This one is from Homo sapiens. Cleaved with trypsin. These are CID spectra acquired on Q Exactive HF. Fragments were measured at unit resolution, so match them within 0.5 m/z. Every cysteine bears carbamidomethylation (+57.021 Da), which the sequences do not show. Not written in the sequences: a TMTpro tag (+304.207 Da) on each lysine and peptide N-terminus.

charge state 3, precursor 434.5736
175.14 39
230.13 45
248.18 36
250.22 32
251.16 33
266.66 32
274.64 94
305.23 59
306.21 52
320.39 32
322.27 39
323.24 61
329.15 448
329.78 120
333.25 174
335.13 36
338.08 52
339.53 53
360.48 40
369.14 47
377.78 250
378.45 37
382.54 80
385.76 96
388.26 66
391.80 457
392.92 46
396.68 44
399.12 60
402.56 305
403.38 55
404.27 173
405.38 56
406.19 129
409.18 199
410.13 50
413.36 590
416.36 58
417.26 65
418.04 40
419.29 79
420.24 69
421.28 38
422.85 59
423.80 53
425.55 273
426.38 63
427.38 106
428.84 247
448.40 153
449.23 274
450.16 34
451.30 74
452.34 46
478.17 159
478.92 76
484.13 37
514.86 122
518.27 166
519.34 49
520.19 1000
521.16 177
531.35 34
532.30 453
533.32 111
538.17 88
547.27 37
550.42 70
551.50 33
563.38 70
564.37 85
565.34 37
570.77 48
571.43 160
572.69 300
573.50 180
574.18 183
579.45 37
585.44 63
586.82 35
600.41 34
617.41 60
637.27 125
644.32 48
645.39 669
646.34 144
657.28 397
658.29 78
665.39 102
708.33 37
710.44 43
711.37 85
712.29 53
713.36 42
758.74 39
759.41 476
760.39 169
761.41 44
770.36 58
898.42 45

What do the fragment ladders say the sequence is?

The neutral mass is 1300.699 Da for the 3+ precursor at m/z 434.5736.

y series from the C-terminal end, starting value H2O + H+ (19.018):
y1 175.14: +156.12 = R
y2 335.13: +159.99 = C(+57.02)
y3 449.23: +114.10 = N
y4 520.19: +70.96 = A
y5 657.28: +137.09 = H
y6 770.36: +113.08 = L/I
y7 898.42: +128.06 = Q
Whole peptide (MH+) minus the last y ion: 403.29 = V with the terminal +304.21

b ions read from the N-terminal end; the starting point is a proton (1.007):
b1 404.27: +403.26 = V with the terminal +304.21
b2 532.30: +128.03 = Q
b3 645.39: +113.09 = L/I

The spectrum matches VQIHANCR, whose calculated mass is 1300.699 Da. Note that the steps do not separate L from I.

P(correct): 0.99
Peak assignments: y1 at 175.14, y5^2 at 329.15, y2 at 335.13, y6^2 at 385.76, b4^2 at 391.80, b1 at 404.27, b1 iso1 at 405.38, b5^2 at 427.38, precursor-H2O^3 at 428.84, y3 at 449.23, y3 iso1 at 450.16, y4 at 520.19, y4 iso1 at 521.16, b2 at 532.30, b2 iso1 at 533.32, b7^2 at 564.37, a3 at 617.41, b3 at 645.39, b3 iso1 at 646.34, y5 at 657.28, y5 iso1 at 658.29, y6 at 770.36, y7 at 898.42